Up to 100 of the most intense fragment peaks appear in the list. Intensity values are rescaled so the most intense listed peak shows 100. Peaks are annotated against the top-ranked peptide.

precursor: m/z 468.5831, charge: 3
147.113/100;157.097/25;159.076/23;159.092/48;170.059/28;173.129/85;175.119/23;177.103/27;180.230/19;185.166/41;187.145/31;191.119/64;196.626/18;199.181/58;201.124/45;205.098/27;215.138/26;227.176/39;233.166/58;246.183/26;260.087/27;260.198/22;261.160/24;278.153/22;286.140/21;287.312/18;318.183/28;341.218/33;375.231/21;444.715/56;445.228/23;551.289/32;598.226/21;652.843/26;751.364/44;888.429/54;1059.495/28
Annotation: 147.11 [y1 +K]; 246.18 [y2 +V]; 375.23 [y3 +E]; 751.36 [y6 +NFD]; 888.43 [y7 +H]; 444.72 [y7²⁺]; 652.84 [y11²⁺]; 157.10 [b2 +VG]; 318.18 [b6-H2O²⁺]
Candidates, best first: {"VGFLVHNFDEVK": "almost certain"}
Elemental formula: C66H98N16O18 | Precursor mass error: +2.1 ppm | Explained intensity: 29% | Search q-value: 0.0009 | Stretches of unproven order: F3-V5, N7-D9

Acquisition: Sample conditions: organism: Plasmodium falciparum; strain: NF54; extract: streptavidin pull-down of biotinylated proteins; method: nanoLC-MS/MS Orbitrap Exploris 480 DDA positive mode. The protease used was trypsin. Fragmentation used: HCD.